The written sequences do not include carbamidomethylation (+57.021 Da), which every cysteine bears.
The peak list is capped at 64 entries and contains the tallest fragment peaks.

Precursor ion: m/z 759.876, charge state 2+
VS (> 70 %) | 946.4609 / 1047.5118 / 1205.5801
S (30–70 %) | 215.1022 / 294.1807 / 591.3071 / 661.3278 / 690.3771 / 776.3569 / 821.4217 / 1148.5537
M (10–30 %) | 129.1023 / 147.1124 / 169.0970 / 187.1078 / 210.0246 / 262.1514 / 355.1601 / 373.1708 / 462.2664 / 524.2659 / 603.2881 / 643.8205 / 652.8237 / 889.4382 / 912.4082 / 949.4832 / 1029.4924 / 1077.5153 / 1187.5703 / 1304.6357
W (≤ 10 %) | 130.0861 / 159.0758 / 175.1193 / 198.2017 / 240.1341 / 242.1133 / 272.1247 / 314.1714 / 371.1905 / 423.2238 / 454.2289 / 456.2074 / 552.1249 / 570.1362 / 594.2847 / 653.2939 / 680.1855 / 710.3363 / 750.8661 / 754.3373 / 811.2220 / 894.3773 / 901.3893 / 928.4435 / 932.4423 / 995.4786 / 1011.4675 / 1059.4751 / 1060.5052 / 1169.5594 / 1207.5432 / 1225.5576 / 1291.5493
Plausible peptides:
- VDVGTTGLDHTEFK: high, 99%
Formula: C66H103N17O24 | Calculated monoisotopic mass: 1517.7362 Da | Explained intensity: 70% | Bonds covered: 13 of 13 | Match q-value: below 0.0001 | Taxon: Sordaria macrospora
Fragment assignments: 129.1023 y1-H2O; 130.0861 y1-NH3; 147.1124 y1; 159.0758 int(GT); 187.1078 a2; 215.1022 b2; 272.1247 int(DVG); 294.1807 y2; 314.1714 b3; 371.1905 b4; 373.1708 int(DVGT); 423.2238 y3; 454.2289 b5-H2O; 524.2659 y4; 594.2847 y11-H2O++; 603.2881 y11++; 643.8205 y12-H2O++; 652.8237 y12++; 661.3278 y5; 710.3363 y13++; 750.8661 parent-H2O++; 776.3569 y6; 889.4382 y7; 928.4435 y8-H2O; 946.4609 y8; 995.4786 b10; 1029.4924 y9-H2O; 1047.5118 y9; 1148.5537 y10; 1187.5703 y11-H2O; 1205.5801 y11; 1207.5432 b12-H2O; 1225.5576 b12; 1304.6357 y12

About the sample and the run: The sample is from Sordaria macrospora. Recorded for this sample: strain: R19027 (wild type); genotype: wild type; genome: PRJNA391581; material: mycelium; time: 7 days; medium: BMM liquid medium; method: trypsin digestion, pH 8. Digestion: trypsin.